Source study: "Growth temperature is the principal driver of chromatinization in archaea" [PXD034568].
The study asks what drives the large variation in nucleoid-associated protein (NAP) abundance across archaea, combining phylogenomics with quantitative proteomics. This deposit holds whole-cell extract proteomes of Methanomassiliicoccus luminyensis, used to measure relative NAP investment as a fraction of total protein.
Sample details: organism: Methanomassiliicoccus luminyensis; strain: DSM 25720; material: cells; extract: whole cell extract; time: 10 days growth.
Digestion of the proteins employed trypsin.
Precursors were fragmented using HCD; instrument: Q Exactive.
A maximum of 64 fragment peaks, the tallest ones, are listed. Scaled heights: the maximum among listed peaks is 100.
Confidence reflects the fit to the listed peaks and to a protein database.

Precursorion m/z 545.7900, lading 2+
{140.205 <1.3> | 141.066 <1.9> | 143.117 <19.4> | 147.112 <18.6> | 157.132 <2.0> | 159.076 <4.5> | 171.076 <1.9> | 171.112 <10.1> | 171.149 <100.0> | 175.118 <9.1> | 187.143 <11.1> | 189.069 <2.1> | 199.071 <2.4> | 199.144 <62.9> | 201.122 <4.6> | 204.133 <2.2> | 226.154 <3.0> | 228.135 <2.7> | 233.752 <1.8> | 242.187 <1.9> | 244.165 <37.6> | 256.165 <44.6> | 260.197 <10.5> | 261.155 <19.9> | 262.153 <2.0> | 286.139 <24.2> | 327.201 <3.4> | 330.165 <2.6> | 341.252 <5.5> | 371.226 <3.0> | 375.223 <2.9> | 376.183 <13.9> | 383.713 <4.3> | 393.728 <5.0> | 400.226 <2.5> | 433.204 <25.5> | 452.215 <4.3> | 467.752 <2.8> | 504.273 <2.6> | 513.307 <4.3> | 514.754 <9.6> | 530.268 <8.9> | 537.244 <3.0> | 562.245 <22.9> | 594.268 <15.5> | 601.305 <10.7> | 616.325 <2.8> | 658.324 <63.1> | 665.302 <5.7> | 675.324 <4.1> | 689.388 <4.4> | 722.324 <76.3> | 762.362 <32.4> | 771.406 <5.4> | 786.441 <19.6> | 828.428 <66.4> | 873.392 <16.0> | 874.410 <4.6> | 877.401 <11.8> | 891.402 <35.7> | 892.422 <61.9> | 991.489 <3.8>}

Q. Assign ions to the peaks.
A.
175.118 → y1 +R
262.153 → y2 +S
537.244 → y4 +QM[Oxidation]
594.268 → y5 +G
665.302 → y6 +A
722.324 → y7 +G
892.422 → y9 +GI
991.489 → y10 +V
199.144 → b2 +VV
256.165 → b3 +G
530.268 → y5-CH4SO
601.305 → y6-CH4SO
658.324 → y7-CH4SO
771.406 → y8-CH4SO
828.428 → y9-CH4SO
874.410 → y9-H2O
171.149 → a2
143.117 → int GI-CO
171.112 → int GI
228.135 → int GIG
327.201 → int VGIG

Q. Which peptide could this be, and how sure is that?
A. VVGIGAGQM[Oxidation]SR (confident)

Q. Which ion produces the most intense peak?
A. m/z 171.149: a2, the first 2 residues (VV), charge 1+, minus CO.

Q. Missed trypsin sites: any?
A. Missed sites: 0.

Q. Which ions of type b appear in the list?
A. b2 and b3.